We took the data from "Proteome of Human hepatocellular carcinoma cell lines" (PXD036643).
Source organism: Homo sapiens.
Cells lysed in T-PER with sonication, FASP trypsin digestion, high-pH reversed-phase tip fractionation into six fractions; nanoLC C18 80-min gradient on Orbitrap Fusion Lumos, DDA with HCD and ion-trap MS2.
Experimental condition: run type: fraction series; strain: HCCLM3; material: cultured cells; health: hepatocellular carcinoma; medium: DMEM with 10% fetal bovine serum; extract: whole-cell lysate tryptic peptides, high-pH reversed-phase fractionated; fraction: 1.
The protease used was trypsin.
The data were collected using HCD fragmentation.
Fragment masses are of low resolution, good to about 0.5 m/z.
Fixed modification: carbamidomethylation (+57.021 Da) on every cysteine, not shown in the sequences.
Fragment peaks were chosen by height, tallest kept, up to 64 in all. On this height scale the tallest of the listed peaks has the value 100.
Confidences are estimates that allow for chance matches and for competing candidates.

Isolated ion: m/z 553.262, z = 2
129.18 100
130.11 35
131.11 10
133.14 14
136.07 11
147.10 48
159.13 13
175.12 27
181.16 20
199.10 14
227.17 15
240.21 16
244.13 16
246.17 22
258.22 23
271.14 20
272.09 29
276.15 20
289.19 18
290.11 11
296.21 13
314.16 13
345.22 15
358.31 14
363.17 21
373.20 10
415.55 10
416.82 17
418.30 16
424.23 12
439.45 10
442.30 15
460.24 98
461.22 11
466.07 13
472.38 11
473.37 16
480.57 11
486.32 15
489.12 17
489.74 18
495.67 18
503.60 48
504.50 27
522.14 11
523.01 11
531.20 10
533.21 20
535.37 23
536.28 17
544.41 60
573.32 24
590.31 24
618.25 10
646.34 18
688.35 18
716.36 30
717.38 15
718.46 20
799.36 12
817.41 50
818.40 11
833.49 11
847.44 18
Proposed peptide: CKEDIPSEK, very high
Monoisotopic mass: 1104.5121 Da | Bonds covered: 8 of 8 | Protein: Astrocytic phosphoprotein PEA-15 (PEA15, Q15121) | Taxon: Homo sapiens | Specificity: one end was not made by the enzyme | Order taken from the database: none
Explained peaks:
129.18  y1-H2O
133.14  a1
147.10  y1
271.14  b2-H2O
272.09  b2-NH3
276.15  y2
289.19  b2
363.17  y3
418.30  b3
460.24  y4
461.22  y4 13C
473.37  y8 2+
533.21  b4
544.41  p-H2O 2+
573.32  y5
646.34  b5
688.35  y6
799.36  y7-H2O
817.41  y7
818.40  y7 13C